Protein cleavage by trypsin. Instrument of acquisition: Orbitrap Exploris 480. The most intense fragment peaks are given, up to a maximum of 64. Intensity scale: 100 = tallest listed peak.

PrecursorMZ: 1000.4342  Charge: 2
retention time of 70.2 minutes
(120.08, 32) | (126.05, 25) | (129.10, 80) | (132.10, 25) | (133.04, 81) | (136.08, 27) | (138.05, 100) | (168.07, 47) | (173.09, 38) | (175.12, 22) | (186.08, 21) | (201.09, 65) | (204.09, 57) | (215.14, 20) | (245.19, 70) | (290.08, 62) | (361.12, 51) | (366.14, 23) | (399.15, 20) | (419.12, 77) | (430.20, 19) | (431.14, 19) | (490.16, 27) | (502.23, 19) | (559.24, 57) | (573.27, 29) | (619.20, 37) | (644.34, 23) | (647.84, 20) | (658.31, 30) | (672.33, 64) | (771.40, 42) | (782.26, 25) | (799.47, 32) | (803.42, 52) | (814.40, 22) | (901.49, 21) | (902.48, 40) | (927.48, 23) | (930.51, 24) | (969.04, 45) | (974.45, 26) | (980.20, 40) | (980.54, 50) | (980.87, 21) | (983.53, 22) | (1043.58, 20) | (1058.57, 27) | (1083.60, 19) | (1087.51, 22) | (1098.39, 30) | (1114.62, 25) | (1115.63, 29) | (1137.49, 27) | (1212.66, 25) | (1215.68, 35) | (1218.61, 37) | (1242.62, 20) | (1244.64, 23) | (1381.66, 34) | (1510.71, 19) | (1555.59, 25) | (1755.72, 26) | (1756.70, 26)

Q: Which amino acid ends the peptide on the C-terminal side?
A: Residue: leucine or isoleucine (L/I).

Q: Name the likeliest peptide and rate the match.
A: AEC(+57.02)EEYC(+57.02)GVVKDDAELL
Certainty: 99%

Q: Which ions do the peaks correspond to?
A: {"132.10": "y1", "133.04": "immonium C(cam)", "136.08": "immonium Y", "173.09": "a2", "201.09": "b2", "245.19": "y2", "361.12": "b3", "419.12": "internal EC(+57.02)E", "430.20": "internal KDDA", "431.14": "internal DDAE", "490.16": "b4", "619.20": "b5", "782.26": "b6", "803.42": "y7", "902.48": "y8", "983.53": "y9-H2O", "1058.57": "y10", "1098.39": "b9", "1218.61": "y11", "1381.66": "y12", "1510.71": "y13", "1555.59": "b13"}

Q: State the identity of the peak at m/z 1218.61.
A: m/z 1218.61 corresponds to y11, i.e. the last 11 residues (CGVVKDDAELL), charge 1+.

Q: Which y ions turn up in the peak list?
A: y1, y2, y7, y8, y10, y11, y12 and y13.

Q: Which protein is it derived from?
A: Protein AMBP (LOC127370529, A0A8P4GKL5), residues 337 to 353.

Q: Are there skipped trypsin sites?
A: Yes, 1: after K11.